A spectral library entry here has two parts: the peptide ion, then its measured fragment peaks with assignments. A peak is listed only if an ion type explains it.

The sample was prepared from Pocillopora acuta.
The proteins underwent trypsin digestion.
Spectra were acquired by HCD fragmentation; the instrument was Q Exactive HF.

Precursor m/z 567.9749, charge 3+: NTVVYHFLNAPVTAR
• [120.081]=100 "immonium F"
• [543.325]=86 "y5"
• [988.559]=65 "y9"
• [841.490]=57 "y8"
• [136.076]=50 "immonium Y"
• [728.405]=50 "y7"
• [216.098]=37 "b2"
• [175.119]=36 "y1"
• [188.103]=35 "a2"
• [563.314]=30 "y10^2+"
• [173.129]=29 "int TV-CO"
• [272.166]=24 "y5^2+"
• [201.123]=23 "int TV"
• [400.198]=22 "int VYH"
• [301.129]=22 "int YH"
• [614.367]=20 "y6"
• [347.203]=20 "y3"
• [198.087]=19 "b2-H2O"
• [446.273]=18 "y4"
• [297.156]=12 "b3-H2O"
• [645.347]=12 "y11^2+ isotope"
• [285.135]=12 "int HF"
• [694.370]=11 "y12^2+"
• [273.134]=11 "int YH-CO"
• [644.841]=11 "y11^2+"
• [1125.608]=11 "y10"
• [448.197]=10 "int YHF"
• [499.265]=10 "int VVYH"
• [183.113]=10 "int TV-H2O"
Probability: 99%